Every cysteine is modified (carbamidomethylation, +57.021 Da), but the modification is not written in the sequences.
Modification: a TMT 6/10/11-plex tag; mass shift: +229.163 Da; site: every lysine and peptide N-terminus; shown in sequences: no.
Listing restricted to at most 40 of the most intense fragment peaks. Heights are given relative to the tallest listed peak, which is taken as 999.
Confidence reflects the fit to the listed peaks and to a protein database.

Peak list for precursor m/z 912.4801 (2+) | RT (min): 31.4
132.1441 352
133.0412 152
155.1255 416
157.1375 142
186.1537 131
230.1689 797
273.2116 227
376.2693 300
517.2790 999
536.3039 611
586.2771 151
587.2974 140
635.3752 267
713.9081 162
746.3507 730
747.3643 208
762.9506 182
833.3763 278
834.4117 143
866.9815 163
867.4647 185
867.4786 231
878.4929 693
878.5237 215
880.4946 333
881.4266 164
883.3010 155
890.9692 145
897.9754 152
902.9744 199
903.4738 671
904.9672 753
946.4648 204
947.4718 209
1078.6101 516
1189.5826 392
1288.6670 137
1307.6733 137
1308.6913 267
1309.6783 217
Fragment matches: y(1) (376.2693), y(2) (536.3039), y(3) (635.3752), y(6) (878.4929), y(8) (1078.6101), y(10) (1307.6733), b(3) (517.2790), b(5) (746.3507), b(6) (833.3763), b(7) (946.4648), b(10) (1189.5826), b(11) (1288.6670), a(1) (273.2116), parent-H2O++ (903.4738), imm C(cam) (133.0412), cleaved tag (230.1689), b(7) M+1 (947.4718)
Peptide call: ATDNDSIGSVVCK
Confidence: 0.99
PTMs: only the fixed ones | Chemical formula: C70[13C]8H132N18[15N]2O27S | Calculated monoisotopic mass: 1822.9501 Da | Mass error: -2.4 ppm | Share of listed intensity explained: 58% | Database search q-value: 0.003 | Precursor neutral mass: 1822.946 Da

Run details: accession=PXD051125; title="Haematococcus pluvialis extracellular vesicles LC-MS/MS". Experimental condition: organism: Haematococcus pluvialis; material: extracellular vesicles from culture medium; treatment: high light (350 µmol/m2/s) and sodium acetate (45 mM) stress; extract: exosome protein extraction kit, tryptic peptides; method: TMT labelling, HPLC fractionation, LC-MS/MS. Proteolysis was carried out with trypsin.